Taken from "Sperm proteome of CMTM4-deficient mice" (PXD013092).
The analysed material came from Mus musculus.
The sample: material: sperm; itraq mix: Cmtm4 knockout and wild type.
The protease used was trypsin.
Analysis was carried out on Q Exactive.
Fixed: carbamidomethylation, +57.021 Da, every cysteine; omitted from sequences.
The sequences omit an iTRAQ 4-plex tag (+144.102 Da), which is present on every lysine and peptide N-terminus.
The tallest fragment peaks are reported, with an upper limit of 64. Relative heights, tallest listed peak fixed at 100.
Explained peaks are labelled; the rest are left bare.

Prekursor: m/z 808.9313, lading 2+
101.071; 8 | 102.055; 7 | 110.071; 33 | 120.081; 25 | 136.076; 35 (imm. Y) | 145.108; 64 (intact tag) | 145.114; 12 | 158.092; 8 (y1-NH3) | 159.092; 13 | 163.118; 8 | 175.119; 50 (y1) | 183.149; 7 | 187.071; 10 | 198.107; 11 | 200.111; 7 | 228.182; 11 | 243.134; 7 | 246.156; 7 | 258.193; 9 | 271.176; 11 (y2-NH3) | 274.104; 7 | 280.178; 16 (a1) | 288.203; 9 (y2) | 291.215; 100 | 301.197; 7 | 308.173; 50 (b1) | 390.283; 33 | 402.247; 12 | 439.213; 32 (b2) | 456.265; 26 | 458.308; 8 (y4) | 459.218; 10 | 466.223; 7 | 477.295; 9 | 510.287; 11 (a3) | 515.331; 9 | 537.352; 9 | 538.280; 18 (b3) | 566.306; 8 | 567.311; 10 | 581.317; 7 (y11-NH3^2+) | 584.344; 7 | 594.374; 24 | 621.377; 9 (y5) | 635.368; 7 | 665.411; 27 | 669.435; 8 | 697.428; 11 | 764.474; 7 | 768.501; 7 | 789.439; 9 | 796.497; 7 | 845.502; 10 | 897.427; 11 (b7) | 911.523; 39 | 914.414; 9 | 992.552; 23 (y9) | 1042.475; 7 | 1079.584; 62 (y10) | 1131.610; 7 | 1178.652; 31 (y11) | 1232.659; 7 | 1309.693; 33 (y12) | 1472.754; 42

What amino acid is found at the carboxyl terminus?
R = arginine.

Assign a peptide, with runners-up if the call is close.
YMVSGTNVYGILR (confidence 0.99)

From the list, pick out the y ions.
y1, y2, y4, y5, y9, y10, y11 and y12.

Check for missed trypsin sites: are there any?
None present.

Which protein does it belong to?
GPI-anchor transamidase component GPAA1 (Gpaa1, Q9WTK3), residues 122 to 134.

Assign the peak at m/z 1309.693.
It is y12 at m/z 1309.693: the last 12 residues (MVSGTNVYGILR), charge 1+.